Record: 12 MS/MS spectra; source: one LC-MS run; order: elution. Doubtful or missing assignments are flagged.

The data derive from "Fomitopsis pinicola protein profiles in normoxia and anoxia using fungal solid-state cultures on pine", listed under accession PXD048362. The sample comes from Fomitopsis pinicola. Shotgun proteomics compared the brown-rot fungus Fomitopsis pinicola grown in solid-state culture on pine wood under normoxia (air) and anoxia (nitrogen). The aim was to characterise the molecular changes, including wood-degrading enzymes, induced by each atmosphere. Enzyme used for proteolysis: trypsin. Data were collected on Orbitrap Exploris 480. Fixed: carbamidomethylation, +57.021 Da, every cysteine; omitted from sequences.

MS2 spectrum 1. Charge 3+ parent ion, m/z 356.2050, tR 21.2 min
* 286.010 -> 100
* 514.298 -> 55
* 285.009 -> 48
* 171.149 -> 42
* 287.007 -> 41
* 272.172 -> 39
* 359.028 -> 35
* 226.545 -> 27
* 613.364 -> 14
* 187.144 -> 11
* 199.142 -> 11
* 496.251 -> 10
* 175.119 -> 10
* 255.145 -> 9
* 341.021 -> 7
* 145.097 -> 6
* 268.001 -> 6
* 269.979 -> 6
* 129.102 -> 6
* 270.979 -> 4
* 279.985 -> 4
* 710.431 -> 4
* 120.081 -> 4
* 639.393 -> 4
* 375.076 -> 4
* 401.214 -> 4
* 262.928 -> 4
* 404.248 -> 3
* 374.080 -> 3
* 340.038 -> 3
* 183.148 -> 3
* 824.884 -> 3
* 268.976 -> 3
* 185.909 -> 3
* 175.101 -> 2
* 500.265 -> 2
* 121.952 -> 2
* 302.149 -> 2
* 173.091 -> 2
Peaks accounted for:
- 175.119: y1
- 639.393: y5
- 710.431: y6
- 404.248: y7^2+
- 173.091: b2
- 255.145: y4-17^2+
- 145.097: a2
Peptide call: TASPALTHLR, very likely
Intensity explained: 7% | Observed mass: 1065.593 Da | Residues the ladder does not order: T1-A2, L6-L9

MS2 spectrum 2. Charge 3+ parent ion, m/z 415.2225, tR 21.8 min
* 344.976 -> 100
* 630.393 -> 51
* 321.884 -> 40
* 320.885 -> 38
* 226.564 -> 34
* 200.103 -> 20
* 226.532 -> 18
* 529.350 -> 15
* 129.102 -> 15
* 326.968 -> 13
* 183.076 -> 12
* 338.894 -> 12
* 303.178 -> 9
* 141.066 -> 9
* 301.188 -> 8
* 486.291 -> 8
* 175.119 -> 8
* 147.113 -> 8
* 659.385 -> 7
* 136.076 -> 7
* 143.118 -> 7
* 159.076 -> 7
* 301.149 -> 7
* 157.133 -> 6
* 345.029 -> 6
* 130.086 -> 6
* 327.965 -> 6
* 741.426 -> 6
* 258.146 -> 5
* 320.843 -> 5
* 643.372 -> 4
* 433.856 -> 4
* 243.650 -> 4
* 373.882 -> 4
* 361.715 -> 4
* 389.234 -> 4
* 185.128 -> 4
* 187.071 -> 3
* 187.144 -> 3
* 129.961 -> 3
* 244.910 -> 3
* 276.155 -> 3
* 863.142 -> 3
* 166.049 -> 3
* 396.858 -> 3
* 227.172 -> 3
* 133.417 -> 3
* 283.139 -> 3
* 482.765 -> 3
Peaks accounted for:
- 147.113: y1
- 276.155: y2
- 486.291: y4
- 243.650: y4^2+
- 187.071: b2
- 129.102: y1-18
- 130.086: y1-17
- 258.146: y2-18
- 159.076: a2
Peptide call: GENDKLTPLEK, very likely
Intensity explained: 11% | Observed mass: 1242.646 Da | Residues the ladder does not order: G1-E2, N3-T7, P8-L9

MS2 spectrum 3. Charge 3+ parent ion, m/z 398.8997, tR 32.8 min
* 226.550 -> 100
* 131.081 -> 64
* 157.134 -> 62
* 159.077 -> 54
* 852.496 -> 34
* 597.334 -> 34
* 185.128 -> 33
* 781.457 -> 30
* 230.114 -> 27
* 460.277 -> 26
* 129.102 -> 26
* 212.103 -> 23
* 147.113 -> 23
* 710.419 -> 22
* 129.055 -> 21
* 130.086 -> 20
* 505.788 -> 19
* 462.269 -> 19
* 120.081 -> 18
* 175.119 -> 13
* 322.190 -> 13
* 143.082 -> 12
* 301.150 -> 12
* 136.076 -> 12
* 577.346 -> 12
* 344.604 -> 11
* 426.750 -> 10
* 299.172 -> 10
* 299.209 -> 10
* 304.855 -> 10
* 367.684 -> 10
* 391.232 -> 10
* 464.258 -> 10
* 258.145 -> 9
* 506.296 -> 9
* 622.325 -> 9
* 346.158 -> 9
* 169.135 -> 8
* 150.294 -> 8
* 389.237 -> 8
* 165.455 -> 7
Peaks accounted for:
- 147.113: y1
- 389.237: y3
- 460.277: y4
- 597.334: y5
- 299.172: y5^2+
- 710.419: y6
- 781.457: y7
- 391.232: y7^2+
- 852.496: y8
- 426.750: y8^2+
- 462.269: y9^2+
- 505.788: y10^2+
- 185.128: b2
- 129.102: y1-18
- 130.086: y1-17
- 258.145: y2-18
- 157.134: a2
- 131.081: int. AS-28
- 143.082: int. AA
- 159.077: int. AS
- 212.103: int. ASA-18
- 230.114: int. ASA
- 301.150: int. ASAA
- 322.190: int. ALH
Peptide call: IASAAALHALEK, near certain
Intensity explained: 68% | Observed mass: 1193.677 Da | Residues the ladder does not order: I1-A2, L10-E11

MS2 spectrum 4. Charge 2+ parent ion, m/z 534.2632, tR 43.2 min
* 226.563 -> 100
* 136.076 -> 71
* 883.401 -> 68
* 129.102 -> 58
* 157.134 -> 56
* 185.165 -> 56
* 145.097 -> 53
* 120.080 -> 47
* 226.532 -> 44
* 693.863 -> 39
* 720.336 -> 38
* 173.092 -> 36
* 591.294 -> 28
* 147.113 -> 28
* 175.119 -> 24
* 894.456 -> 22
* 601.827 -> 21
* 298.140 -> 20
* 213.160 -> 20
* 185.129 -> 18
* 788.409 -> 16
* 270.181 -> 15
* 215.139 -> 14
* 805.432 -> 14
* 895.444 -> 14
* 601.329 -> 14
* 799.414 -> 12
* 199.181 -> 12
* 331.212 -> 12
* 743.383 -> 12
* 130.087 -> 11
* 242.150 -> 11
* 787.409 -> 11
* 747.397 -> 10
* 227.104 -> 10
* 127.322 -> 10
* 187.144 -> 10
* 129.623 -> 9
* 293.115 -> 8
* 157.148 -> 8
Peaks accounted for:
- 175.119: y1
- 331.212: y3
- 591.294: y5
- 720.336: y6
- 883.401: y7
- 185.129: b2
- 157.134: a2
- 136.076: immonium Y
Peptide call: ALYEEMGVR, near certain
Intensity explained: 29% | Observed mass: 1066.512 Da | Residues the ladder does not order: A1-L2, E5-M6, G7-V8

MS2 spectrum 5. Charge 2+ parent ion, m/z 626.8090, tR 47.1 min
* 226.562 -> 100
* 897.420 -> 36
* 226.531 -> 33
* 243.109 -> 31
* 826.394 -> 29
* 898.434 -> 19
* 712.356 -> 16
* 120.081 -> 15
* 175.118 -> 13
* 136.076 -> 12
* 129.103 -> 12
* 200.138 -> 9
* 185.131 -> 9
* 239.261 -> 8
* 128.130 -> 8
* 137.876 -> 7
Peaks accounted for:
- 175.118: y1
- 712.356: y6
- 826.394: y7
- 897.420: y8
- 243.109: b3
- 120.081: immonium F
Peptide call: AGNLANSMATFR, very likely
Intensity explained: 39% | Observed mass: 1251.603 Da | Residues the ladder does not order: A1-N3, S7-F11

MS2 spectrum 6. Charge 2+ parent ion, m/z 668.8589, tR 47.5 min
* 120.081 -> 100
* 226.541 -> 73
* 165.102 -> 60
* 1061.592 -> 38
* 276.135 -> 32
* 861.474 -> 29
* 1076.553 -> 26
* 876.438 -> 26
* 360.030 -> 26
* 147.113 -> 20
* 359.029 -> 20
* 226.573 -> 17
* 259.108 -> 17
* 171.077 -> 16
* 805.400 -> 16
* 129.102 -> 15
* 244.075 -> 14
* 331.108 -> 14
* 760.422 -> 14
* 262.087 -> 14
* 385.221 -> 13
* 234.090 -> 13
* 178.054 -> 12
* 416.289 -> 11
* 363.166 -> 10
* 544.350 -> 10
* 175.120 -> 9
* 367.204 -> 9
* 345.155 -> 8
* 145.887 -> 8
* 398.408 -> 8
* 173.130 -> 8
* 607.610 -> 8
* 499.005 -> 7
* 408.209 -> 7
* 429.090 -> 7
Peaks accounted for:
- 147.113: y1
- 416.289: y4
- 544.350: y5
- 760.422: y7
- 861.474: y8
- 1061.592: y10
- 276.135: b2
- 363.166: b3
- 129.102: y1-18
- 259.108: b2-17
- 345.155: b3-18
- 120.081: immonium F
Peptide call: FQSITTDQGLVK, near certain
Intensity explained: 41% | Observed mass: 1335.703 Da | Residues the ladder does not order: F1-Q2, T6-D7, G9-V11

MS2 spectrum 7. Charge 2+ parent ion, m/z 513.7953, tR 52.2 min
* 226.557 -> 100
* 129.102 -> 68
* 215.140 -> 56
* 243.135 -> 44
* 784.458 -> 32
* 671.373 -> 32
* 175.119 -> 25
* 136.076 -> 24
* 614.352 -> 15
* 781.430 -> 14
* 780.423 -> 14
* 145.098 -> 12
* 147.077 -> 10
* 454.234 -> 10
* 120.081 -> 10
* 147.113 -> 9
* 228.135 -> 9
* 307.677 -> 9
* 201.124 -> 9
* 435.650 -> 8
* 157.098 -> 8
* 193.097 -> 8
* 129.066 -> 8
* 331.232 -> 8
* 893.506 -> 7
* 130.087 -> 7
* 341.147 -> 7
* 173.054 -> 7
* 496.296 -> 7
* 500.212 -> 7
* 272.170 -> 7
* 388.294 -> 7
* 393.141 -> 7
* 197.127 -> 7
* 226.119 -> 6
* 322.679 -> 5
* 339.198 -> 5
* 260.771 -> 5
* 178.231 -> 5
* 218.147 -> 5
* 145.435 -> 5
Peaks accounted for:
- 147.113: y1
- 218.147: y2
- 331.232: y3
- 614.352: y6
- 307.677: y6^2+
- 671.373: y7
- 784.458: y8
- 243.135: b2
- 129.102: y1-18
- 130.087: y1-17
- 201.124: y2-17
- 215.140: a2
- 226.119: int. GPA
- 341.147: int. GPAD
Peptide call: LEIGPADLAK, toss-up or LEIGPADIAK, toss-up
Leucine and isoleucine cannot be told apart here.
Observed mass: 1025.576 Da

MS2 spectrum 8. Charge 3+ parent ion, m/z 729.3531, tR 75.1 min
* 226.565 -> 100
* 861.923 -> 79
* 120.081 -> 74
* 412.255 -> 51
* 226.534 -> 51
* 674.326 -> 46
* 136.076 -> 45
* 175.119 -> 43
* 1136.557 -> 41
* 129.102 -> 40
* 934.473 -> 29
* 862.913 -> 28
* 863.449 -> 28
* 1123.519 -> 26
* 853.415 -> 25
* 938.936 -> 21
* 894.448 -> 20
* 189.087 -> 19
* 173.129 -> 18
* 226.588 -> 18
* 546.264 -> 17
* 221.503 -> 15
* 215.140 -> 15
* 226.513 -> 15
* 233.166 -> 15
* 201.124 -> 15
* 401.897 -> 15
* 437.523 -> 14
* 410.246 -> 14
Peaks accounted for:
- 175.119: y1
- 546.264: y4
- 674.326: y5
- 934.473: y7
- 1123.519: b9
- 120.081: immonium F
- 136.076: immonium Y
Peptide call: TKDYLLMEEEFIQNQER, very likely
Intensity explained: 30% | Observed mass: 2185.037 Da | Residues the ladder does not order: T1-E9, F11-I12, N14-E16

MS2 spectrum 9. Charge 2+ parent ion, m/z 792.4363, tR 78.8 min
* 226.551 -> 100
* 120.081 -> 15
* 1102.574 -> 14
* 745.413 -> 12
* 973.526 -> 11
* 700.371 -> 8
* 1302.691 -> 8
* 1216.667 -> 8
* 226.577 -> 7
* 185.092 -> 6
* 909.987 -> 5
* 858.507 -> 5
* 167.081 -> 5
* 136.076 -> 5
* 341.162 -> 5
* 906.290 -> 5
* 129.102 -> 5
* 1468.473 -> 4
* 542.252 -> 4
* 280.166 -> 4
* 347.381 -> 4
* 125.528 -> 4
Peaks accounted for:
- 745.413: y6
- 858.507: y7
- 973.526: y8
- 1102.574: y9
- 1302.691: y11
- 700.371: y12^2+
Peptide call: LAPSIEDITQVELR, very likely
Intensity explained: 24% | Observed mass: 1582.858 Da | Residues the ladder does not order: L1-A2, S4-I5, T9-R14

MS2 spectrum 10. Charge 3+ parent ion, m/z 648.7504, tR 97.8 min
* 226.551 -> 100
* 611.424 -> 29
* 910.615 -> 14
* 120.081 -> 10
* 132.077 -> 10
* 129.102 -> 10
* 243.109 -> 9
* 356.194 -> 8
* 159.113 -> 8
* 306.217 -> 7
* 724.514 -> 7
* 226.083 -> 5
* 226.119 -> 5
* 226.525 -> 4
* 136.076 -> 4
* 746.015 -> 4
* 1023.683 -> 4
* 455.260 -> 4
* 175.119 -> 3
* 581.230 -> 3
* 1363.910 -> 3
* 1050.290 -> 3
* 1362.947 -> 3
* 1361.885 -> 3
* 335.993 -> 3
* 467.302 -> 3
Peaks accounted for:
- 175.119: y1
- 611.424: y5
- 306.217: y5^2+
- 724.514: y6
- 910.615: y8
- 1023.683: y9
- 1361.885: y12
- 243.109: b2
- 356.194: b3
- 455.260: b4
- 226.083: b2-17
Peptide call: NQLVKPQLLSVLPLLLR, near certain
Intensity explained: 35% | Observed mass: 1943.229 Da | Residues the ladder does not order: N1-Q2, P6-L8, S10-V11, P13-L16

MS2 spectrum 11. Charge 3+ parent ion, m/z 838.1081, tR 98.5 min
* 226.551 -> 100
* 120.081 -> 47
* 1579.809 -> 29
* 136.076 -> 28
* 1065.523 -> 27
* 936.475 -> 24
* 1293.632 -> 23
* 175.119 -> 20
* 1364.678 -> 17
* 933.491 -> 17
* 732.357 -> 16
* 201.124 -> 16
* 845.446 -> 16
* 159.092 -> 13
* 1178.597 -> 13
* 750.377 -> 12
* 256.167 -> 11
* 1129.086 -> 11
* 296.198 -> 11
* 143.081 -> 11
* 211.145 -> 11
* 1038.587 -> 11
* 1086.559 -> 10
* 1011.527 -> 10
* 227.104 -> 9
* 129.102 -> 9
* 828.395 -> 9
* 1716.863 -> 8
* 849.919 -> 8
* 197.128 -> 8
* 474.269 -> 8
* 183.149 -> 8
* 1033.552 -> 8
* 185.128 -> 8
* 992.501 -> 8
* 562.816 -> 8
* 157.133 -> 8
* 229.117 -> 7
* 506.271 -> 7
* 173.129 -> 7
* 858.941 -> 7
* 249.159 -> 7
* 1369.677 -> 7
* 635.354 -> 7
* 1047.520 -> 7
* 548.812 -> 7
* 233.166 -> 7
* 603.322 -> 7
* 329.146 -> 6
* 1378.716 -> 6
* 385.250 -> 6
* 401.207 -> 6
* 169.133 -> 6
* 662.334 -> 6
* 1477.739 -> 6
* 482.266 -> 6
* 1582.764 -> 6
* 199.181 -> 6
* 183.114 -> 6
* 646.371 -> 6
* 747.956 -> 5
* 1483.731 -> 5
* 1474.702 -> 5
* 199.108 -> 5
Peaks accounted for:
- 175.119: y1
- 474.269: y4
- 603.322: y5
- 732.357: y6
- 845.446: y7
- 992.501: y8
- 1369.677: y11
- 1579.809: y13
- 1716.863: y14
- 858.941: y14^2+
- 1129.086: y19^2+
- 143.081: b2
- 256.167: b3
- 849.919: y14-18^2+
- 1011.527: b18-17^2+
- 329.146: int. AEQ
- 120.081: immonium F
Peptide call: AAIAEQLVHPLTEFFLEEGLER, very likely
Intensity explained: 30% | Observed mass: 2511.302 Da | Residues the ladder does not order: A4-V8, P10-L11, T12-F14, G19-E21

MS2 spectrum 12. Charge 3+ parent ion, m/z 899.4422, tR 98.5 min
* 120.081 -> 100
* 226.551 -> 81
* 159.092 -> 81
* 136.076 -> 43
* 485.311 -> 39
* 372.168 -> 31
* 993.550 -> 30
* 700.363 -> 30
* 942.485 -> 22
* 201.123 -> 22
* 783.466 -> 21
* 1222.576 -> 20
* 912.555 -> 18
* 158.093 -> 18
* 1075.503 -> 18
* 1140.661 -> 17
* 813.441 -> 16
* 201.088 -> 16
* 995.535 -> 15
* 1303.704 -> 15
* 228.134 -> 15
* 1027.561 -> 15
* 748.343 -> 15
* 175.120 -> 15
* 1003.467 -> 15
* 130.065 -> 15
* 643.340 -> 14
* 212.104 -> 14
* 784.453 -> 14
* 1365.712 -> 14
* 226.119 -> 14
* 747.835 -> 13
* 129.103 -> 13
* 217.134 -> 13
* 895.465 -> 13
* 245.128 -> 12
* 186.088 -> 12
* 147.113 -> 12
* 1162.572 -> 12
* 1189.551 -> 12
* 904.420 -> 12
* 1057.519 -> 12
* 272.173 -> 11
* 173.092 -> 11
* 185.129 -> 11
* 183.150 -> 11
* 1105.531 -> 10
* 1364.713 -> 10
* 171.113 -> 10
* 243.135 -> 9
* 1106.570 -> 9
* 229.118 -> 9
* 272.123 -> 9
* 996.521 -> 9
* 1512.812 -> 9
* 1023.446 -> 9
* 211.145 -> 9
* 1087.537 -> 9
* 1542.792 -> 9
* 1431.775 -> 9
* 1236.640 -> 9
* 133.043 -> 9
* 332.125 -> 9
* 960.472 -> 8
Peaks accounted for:
- 147.113: y1
- 643.340: y6
- 700.363: y7
- 813.441: y8
- 942.485: y9
- 960.472: b9
- 1075.503: b10
- 1222.576: b11
- 129.103: y1-18
- 120.081: immonium F
Peptide call: SPLFESEGIDFFASNIELGPNGVEK, very likely
Intensity explained: 22% | Observed mass: 2695.305 Da | Residues the ladder does not order: S1-I9, F12-I16, P20-E24